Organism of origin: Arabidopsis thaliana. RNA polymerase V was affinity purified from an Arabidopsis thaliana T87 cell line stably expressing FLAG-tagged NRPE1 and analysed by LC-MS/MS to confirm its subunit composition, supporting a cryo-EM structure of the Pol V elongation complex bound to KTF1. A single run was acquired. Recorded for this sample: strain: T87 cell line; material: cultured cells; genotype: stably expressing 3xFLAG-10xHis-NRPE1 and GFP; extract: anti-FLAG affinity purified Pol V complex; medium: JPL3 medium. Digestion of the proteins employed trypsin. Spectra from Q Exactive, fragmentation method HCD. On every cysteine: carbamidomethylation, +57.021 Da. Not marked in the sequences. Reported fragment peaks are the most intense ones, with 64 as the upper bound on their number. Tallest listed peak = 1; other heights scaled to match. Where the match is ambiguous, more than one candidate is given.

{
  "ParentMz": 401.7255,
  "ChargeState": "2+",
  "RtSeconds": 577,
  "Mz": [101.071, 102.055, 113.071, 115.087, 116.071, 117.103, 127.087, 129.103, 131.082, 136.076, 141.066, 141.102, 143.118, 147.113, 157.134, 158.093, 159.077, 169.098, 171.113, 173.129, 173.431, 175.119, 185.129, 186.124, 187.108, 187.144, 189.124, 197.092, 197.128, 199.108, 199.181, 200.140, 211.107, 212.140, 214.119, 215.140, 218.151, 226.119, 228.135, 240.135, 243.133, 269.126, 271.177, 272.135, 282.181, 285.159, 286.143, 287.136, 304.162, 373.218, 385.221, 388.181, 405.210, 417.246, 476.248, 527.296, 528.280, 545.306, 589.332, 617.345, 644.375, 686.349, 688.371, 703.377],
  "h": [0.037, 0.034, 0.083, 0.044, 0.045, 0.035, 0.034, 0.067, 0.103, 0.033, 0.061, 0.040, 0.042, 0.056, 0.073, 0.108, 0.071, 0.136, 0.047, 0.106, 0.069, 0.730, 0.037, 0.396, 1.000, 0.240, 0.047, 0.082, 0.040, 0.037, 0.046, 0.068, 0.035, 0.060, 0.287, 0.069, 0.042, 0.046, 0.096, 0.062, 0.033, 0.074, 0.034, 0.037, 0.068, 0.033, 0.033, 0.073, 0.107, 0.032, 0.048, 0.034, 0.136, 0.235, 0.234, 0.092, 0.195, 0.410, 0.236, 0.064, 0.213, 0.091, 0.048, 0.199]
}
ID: VNLATER
Posterior probability: 0.98
Elemental formula: C33H59N11O12; Precursor error: +2.5 ppm; Share of listed intensity explained: 37%; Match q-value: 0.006; Neutral mass: 801.436 Da; Residues the ladder does not order: none
Peak annotations:
mz,ion
102.055,immonium E
158.093,y1-NH3
175.119,y1
186.124,a2
197.092,b2-NH3
214.119,b2
287.136,y2-NH3
304.162,y2
388.181,y3-NH3
405.210,y3
476.248,y4
589.332,y5
686.349,y6-NH3
703.377,y6